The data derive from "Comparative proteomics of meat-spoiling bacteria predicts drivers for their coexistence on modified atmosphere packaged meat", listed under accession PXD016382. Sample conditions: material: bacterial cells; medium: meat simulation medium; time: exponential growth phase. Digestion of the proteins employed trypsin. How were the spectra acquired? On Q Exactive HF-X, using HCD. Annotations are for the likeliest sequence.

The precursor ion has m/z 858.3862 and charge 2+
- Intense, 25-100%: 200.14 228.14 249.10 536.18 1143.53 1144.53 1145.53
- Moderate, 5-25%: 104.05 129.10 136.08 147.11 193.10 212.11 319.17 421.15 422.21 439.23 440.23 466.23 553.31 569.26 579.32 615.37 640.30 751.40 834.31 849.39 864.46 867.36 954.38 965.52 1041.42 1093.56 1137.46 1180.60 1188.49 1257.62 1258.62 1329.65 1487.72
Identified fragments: 147.11 (y1 +K), 319.17 (y3 +GD), 466.23 (y4 +F), 579.32 (y5 +I), 864.46 (y8 +LGD), 1093.56 (y11 +GAT), 1180.60 (y12 +S), 249.10 (b2 +[-17.0265]-QH), 421.15 (b4 +GD), 536.18 (b5 +D), 1137.46 (b12), 129.10 (y1-H2O), 834.31 (b9-H2O), 849.39 (precursor-H2O²⁺)
Peptide call: [-17.0265]-QHGDDSGATLGDIFGDK 90%
Modifications: cyclisation to pyroglutamate on the N-terminus
Formula: C72H106N20O29
Precursor mass error: +8.4 ppm
Bond coverage: 9 of 16
Protein: 30S ribosomal protein S1 (rpsA, A0AB35G0T7)
Species: Leuconostoc gelidum
Order taken from the database: Q1-H2, G3-D4, G7-T9, L10-D12, G15-D16